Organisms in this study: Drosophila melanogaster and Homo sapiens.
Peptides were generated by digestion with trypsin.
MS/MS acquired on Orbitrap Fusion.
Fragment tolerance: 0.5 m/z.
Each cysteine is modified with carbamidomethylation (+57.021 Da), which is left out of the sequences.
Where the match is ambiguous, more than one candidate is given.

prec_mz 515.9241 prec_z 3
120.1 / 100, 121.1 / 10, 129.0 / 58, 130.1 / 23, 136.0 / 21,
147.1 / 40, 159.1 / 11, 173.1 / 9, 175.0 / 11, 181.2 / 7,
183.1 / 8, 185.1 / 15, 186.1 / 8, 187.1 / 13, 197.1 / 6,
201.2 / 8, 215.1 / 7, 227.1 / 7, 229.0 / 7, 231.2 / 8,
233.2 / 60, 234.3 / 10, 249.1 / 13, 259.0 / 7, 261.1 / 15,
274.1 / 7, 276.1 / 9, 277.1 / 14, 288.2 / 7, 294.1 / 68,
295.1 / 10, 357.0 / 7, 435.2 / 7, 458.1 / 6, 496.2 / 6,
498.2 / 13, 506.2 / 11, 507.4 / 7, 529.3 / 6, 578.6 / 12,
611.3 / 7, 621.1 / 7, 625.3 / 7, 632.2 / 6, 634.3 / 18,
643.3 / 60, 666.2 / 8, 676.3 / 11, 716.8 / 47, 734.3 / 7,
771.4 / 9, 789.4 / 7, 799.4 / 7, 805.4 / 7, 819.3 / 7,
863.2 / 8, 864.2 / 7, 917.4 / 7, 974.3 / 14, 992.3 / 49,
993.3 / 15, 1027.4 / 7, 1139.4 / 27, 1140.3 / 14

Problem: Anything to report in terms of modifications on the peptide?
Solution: No.

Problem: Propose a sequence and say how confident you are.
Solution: LFEELDRFSDFK (firm, 99%)

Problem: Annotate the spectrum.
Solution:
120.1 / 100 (imm(F)), 121.1 / 10 (?), 129.0 / 58 (y1-H2O), 130.1 / 23 (?), 136.0 / 21 (?),
147.1 / 40 (y1), 159.1 / 11 (?), 173.1 / 9 (?), 175.0 / 11 (?), 181.2 / 7 (?),
183.1 / 8 (?), 185.1 / 15 (?), 186.1 / 8 (?), 187.1 / 13 (?), 197.1 / 6 (?),
201.2 / 8 (?), 215.1 / 7 (?), 227.1 / 7 (?), 229.0 / 7 (?), 231.2 / 8 (?),
233.2 / 60 (a2), 234.3 / 10 (?), 249.1 / 13 (?), 259.0 / 7 (?), 261.1 / 15 (b2),
274.1 / 7 (?), 276.1 / 9 (y2-H2O), 277.1 / 14 (y2-NH3), 288.2 / 7 (?), 294.1 / 68 (y2),
295.1 / 10 (?), 357.0 / 7 (?), 435.2 / 7 (?), 458.1 / 6 (?), 496.2 / 6 (y4),
498.2 / 13 (?), 506.2 / 11 (?), 507.4 / 7 (?), 529.3 / 6 (?), 578.6 / 12 (y9++),
611.3 / 7 (?), 621.1 / 7 (?), 625.3 / 7 (y5-H2O), 632.2 / 6 (b5), 634.3 / 18 (y10-H2O++),
643.3 / 60 (y5 or y10++), 666.2 / 8 (?), 676.3 / 11 (?), 716.8 / 47 (y11++), 734.3 / 7 (?),
771.4 / 9 (?), 789.4 / 7 (?), 799.4 / 7 (y6), 805.4 / 7 (?), 819.3 / 7 (?),
863.2 / 8 (?), 864.2 / 7 (?), 917.4 / 7 (?), 974.3 / 14 (?), 992.3 / 49 (?),
993.3 / 15 (?), 1027.4 / 7 (y8), 1139.4 / 27 (?), 1140.3 / 14 (?)

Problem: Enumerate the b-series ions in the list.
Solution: b2 and b5.